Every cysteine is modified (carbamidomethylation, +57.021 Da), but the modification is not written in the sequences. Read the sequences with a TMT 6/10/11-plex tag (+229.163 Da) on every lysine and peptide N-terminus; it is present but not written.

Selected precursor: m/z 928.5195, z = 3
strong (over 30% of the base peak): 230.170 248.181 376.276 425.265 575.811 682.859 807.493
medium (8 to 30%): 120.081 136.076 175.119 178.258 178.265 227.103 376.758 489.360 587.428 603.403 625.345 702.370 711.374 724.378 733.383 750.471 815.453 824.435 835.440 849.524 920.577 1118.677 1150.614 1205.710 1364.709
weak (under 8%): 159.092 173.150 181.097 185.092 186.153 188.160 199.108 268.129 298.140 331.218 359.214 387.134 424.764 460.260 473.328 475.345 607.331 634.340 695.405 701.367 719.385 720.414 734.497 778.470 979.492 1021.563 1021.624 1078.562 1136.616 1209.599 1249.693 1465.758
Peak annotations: tag ion (230.170) | b(3)++ (425.265) | b(8)++ (682.859) | y(1) (376.276) | b(6)++ (575.811) | y(5) (807.493) | b(3) (849.524) | immonium F (120.081) | y(8) (1118.677) | b(9)-H2O++ (724.378) | b(9)++ (733.383) | y(2) (489.360) | y(3) (603.403) | y(9) (1205.710) | b(8) (1364.709) | y(4) (750.471) | y(6) (920.577) | b(1) (587.428) | b(6) (1150.614) | b(11)-H2O++ (824.435) | b(7)++ (625.345) | PT internal (199.108) | PT-H2O internal (181.097) | b(2) (734.497) | b(9) (1465.758) | y(7) (1021.624) | SP internal (185.092) | b(7) (1249.693)
Top candidate: KFN[+0.9840]GEDVDTISPTLGFNIK - high
Modifications: deamidation on N3
Error: +0.2 ppm
Backbone bonds with an ion: 16 of 18

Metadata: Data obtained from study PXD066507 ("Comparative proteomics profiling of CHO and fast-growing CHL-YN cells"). Sampled organism(s): Cricetulus griseus. The study compares the proteomes of antibody-producing Chinese hamster lung (CHL-YN) cells, antibody-producing CHO-K1 cells and Chinese hamster lung tissue. The aim is to find which features of the fast-growing CHL-YN host come from the tissue and which are unique to the cell line. Biological triplicates of each group were TMT10plex-labelled, pooled and fractionated into 24 fractions, so each run holds all groups. Recorded for this sample: tmt channels: CHO-K1-IgG cells, CHL-YN-IgG cells, lung tissue (triplicates); fraction: 12. Digestion was done with trypsin. The fragmentation method was HCD, and the measurements were made on Orbitrap Fusion Lumos.